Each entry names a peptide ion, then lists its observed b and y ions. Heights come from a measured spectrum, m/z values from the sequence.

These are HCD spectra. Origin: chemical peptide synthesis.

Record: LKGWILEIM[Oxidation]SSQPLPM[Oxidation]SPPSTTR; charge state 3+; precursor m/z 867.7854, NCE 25
242.186	2	b2+
276.167	2	y2+
329.680	4	y6++
485.287	3	b4+
495.240	72	y9++
550.812	2	b9++
598.371	5	b5+
600.308	46	y11++
637.844	2	b11++
658.352	13	y6+
664.337	4	y12++
701.874	11	b12++
711.455	3	b6+
745.384	10	y7+
750.400	13	b13++
751.369	2	y14++
806.942	11	b14++
824.887	3	y15++
840.498	3	b7+
855.468	2	b15++
881.429	2	y16++
892.419	3	y8+
928.986	2	b16++
953.582	5	b8+
989.472	100	y9+
1100.617	3	b9+
1102.556	4	y10+
1187.649	2	b10+
1199.609	29	y11+
1274.681	3	b11+
1402.740	22	b12+
1612.877	13	b14+

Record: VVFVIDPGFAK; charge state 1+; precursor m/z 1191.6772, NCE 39
147.113	8	y1+
199.144	63	b2+
218.150	19	y2+
346.213	83	b3+
365.218	18	y3+
422.240	19	y4+
445.281	12	b4+
519.293	100	y5+
634.320	4	y6+
846.472	2	y8+

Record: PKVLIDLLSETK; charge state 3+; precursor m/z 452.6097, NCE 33
147.113	19	y1+
226.155	13	b2+
248.160	54	y2+
289.163	5	y5++
325.223	11	b3+
333.713	12	b6++
377.203	11	y3+
390.255	2	b7++
438.307	18	b4+
464.235	100	y4+
551.392	12	b5+
577.319	67	y5+
666.419	39	b6+
690.403	21	y6+
779.503	27	b7+
805.430	21	y7+

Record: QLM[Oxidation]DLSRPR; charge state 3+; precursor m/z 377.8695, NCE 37
136.589	1	y2++
175.119	32	y1+
214.640	4	y3++
242.150	3	b2+
258.156	27	y4++
272.172	40	y2+
314.698	100	y5++
372.212	32	y6++
445.729	6	y7++
502.271	1	y8++
515.305	7	y4+
628.389	3	y5+
743.416	2	y6+

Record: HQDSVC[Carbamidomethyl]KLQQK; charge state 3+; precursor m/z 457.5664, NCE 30
147.113	63	y1+
266.125	17	b2+
381.152	22	b3+
402.723	21	y6++
403.230	28	y3+
468.184	98	b4+
516.314	75	y4+
553.287	16	y9++
567.252	100	b5+
644.409	28	y5+
727.283	48	b6+
804.440	65	y6+

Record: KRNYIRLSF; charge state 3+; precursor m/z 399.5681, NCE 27
143.105	1	b2++
166.086	83	y1+
200.127	1	b3++
253.118	25	y2+
281.658	3	b4++
285.203	2	b2+
338.200	3	b5++
366.202	2	y3+
399.729	8	y6++
416.251	28	b6++
472.793	9	b7++
516.309	68	b8++
522.303	100	y4+
534.801	54	y8++
562.310	5	b4+
635.388	37	y5+
675.394	2	b5+
798.451	7	y6+
912.494	3	y7+

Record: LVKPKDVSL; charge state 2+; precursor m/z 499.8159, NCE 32
132.102	39	y1+
213.160	18	b2+
219.134	32	y2+
390.753	4	b7++
393.740	29	y7++
443.274	5	y8++
561.324	10	y5+
658.377	100	y6+
681.429	6	b6+
780.498	9	b7+
786.472	80	y7+
867.530	8	b8+
885.540	15	y8+

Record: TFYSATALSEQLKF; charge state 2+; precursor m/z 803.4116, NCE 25
166.086	11	y1+
249.123	100	b2+
294.181	47	y2+
407.265	10	y3+
412.187	30	b3+
499.219	12	b4+
535.324	13	y4+
570.256	8	b5+
664.366	16	y5+
671.304	7	b6+
679.354	17	y12++
742.341	11	b7+
751.398	60	y6+
752.888	3	y13++
855.425	11	b8+
864.483	54	y7+
935.520	53	y8+
1036.567	79	y9+
1107.604	41	y10+
1194.636	69	y11+
1199.558	7	b11+
1312.642	11	b12+
1357.700	68	y12+

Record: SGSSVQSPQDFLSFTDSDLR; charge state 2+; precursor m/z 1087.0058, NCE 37
145.061	8	b2+
175.119	20	y1+
232.093	9	b3+
288.203	100	y2+
319.125	8	b4+
418.193	4	b5+
490.262	36	y4+
546.252	3	b6+
605.289	8	y5+
706.337	10	y6+
853.405	10	y7+
940.437	25	y8+
1053.521	13	y9+
1200.589	22	y10+
1315.616	6	y11+
1443.675	4	y12+
1540.728	25	y13+
1627.760	11	y14+

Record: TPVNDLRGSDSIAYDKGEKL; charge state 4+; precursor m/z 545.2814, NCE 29
132.102	44	y1+
199.108	24	b2+
260.197	12	y2+
287.682	8	y5++
298.176	12	b3+
345.195	4	y6++
412.219	3	b4+
426.727	15	y7++
427.230	4	b8++
446.261	16	y4+
462.245	20	y8++
527.246	39	b5+
528.259	19	b10++
551.293	100	y15+++
562.303	4	y10++
571.775	37	b11++
574.356	19	y5+
578.288	5	b16+++
619.817	4	y11++
627.650	46	y17+++
628.318	26	b12++
640.330	3	b6+
660.673	50	y18+++
663.836	9	b13++
689.383	29	y6+
693.023	35	y19+++
769.894	7	y14++
826.436	4	y15++
852.446	26	y7+
853.453	10	b8+
923.483	26	y8+
940.971	10	y17++
1142.544	5	b11+

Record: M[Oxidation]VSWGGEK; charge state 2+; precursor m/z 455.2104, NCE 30
147.113	13	y1+
247.111	15	b2+
276.155	4	y2+
332.158	1	y6++
333.177	11	y3+
334.143	4	b3+
390.198	37	y4+
576.278	21	y5+
663.310	100	y6+
762.378	16	y7+

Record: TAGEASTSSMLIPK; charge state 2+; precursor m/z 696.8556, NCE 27
147.113	2	y1+
173.092	32	b2+
230.114	17	b3+
244.166	100	y2+
357.250	12	y3+
359.156	20	b4+
430.193	10	b5+
470.334	4	y4+
517.225	2	b6+
601.374	2	y5+
610.813	2	y12++
688.406	8	y6+
775.438	21	y7+
876.486	25	y8+
923.378	2	b10+
963.518	55	y9+
1034.555	49	y10+
1036.462	6	b11+
1149.546	7	b12+
1163.598	7	y11+
1220.619	40	y12+

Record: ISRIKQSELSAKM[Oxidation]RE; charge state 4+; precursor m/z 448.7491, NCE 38
148.060	7	y1+
179.116	2	b3++
200.139	14	b5+++
201.123	23	b2+
290.150	17	y4++
299.705	8	b5++
304.162	28	y2+
325.668	23	y5++
357.224	100	b3+
363.735	37	b6++
369.184	49	y6++
407.251	9	b7++
425.726	35	y7++
451.197	58	y3+
470.309	17	b4+
471.772	35	b8++
528.314	7	b9++
531.291	5	y13+++
533.763	22	y9++
560.302	42	y14+++
571.830	4	b10++
579.292	37	y4+
597.793	3	y10++
598.404	53	b5+
607.349	3	b11++
650.329	32	y5+
726.462	6	b6+
737.361	58	y6+
850.445	18	y7+
942.537	11	b8+
979.488	3	y8+
1066.520	4	y9+